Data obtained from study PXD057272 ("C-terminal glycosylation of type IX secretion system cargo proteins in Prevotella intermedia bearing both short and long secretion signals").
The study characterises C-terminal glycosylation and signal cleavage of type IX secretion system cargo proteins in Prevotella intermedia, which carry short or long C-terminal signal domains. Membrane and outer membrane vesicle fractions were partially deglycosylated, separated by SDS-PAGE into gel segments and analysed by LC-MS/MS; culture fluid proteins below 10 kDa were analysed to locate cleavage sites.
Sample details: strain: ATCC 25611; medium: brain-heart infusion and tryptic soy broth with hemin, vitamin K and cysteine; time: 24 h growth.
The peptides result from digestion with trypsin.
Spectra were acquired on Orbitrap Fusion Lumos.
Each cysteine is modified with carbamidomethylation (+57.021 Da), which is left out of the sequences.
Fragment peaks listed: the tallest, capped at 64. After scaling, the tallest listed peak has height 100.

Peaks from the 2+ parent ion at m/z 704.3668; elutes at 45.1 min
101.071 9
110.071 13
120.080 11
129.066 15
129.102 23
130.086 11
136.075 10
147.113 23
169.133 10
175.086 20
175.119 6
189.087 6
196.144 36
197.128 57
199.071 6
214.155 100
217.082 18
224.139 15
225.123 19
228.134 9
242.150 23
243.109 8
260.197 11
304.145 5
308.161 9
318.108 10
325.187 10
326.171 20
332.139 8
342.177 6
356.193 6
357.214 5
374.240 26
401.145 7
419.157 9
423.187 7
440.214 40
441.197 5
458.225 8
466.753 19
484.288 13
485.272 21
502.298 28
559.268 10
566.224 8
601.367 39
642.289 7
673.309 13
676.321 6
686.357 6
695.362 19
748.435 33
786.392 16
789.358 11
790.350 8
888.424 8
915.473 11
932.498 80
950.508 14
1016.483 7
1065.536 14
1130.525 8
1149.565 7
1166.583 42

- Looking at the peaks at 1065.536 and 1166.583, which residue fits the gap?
  It works out to 101.047, which fits threonine (T) (residue mass 101.048).

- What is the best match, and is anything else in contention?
  1. QITDW(+15.99)FVQNLK 90%

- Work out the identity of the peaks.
  m/z 147.113: y1+
m/z 260.197: y2+
m/z 374.240: y3+
m/z 502.298: y4+
m/z 601.367: y5+
m/z 748.435: y6+
m/z 950.508: y7+
m/z 1065.536: y8+
m/z 1166.583: y9+
m/z 242.150: b2+
m/z 458.225: b4+
m/z 129.102: y1-H2O+
m/z 130.086: y1-NH3+
m/z 357.214: y3-NH3+
m/z 484.288: y4-H2O+
m/z 485.272: y4-NH3+
m/z 1149.565: y9-NH3+
m/z 224.139: b2-H2O+
m/z 225.123: b2-NH3+
m/z 325.187: b3-H2O+
m/z 326.171: b3-NH3+
m/z 440.214: b4-H2O+
m/z 441.197: b4-NH3+
m/z 642.289: b5-H2O+
m/z 789.358: b6-H2O+
m/z 888.424: b7-H2O+
m/z 1016.483: b8-H2O+
m/z 1130.525: b9-H2O+
m/z 101.071: a1+
m/z 214.155: a2+
m/z 695.362: parent-H2O++
m/z 189.087: internal TD-CO
m/z 199.071: internal TD-H2O
m/z 217.082: internal TD
m/z 228.134: internal VQ
m/z 243.109: internal QN
m/z 318.108: internal DW(+15.99)
m/z 342.177: internal VQN
m/z 356.193: internal QNL
m/z 401.145: internal TDW(+15.99)-H2O
m/z 419.157: internal TDW(+15.99)
m/z 566.224: internal TDW(+15.99)F
m/z 120.080: immonium F

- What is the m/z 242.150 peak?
  The peak at m/z 242.150 is the ion b2+, which here means the first 2 residues (QI), charge 1+.

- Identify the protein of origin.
  S9 family peptidase (CUB97_08910, A0A2M8MAU8), residues 721 to 731 (other genes whose proteins hold it: 14).